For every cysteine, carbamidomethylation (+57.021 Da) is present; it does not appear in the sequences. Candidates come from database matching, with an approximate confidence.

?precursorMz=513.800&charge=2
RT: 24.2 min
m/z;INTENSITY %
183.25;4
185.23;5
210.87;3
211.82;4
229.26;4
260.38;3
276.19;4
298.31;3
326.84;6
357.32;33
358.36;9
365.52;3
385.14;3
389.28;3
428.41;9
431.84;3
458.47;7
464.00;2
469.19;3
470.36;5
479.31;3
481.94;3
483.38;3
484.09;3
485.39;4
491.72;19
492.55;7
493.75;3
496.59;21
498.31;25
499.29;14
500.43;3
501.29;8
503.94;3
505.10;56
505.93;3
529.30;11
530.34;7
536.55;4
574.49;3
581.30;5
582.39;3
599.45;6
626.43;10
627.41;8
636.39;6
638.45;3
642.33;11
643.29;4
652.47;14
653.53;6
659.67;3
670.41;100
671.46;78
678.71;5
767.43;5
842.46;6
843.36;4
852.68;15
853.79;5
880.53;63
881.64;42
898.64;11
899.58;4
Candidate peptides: {"[Formyl]-RIAETAPIK": "favoured"}
Ions assigned: 260.38 -> y2 +IK, 357.32 -> y3 +P, 428.41 -> y4 +A, 529.30 -> y5 +T, 842.46 -> y8 +IAE, 185.23 -> b1 +[Formyl]-R, 298.31 -> b2 +I, 498.31 -> b4 +AE, 599.45 -> b5 +T, 670.41 -> b6 +A, 767.43 -> b7 +P, 880.53 -> b8 +I, 581.30 -> b5-18, 652.47 -> b6-18, 470.36 -> a4, 505.10 -> parent-18^2, 358.36 -> y3 isotope, 653.53 -> b6-18 isotope, 843.36 -> y8 isotope, 881.64 -> b8 isotope

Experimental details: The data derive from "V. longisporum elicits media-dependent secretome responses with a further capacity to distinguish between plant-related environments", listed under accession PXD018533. The specimen is from Verticillium longisporum. Experimental condition: strain: Vl43; material: culture supernatant (exoproteome); medium: simulated xylem medium; time: 4 days in test medium after 4 days pre-culture. Proteolysis: trypsin. The instrument in this experiment was LTQ Orbitrap Velos; ions were fragmented by CID. MS2 resolution: low (0.5 m/z tolerance).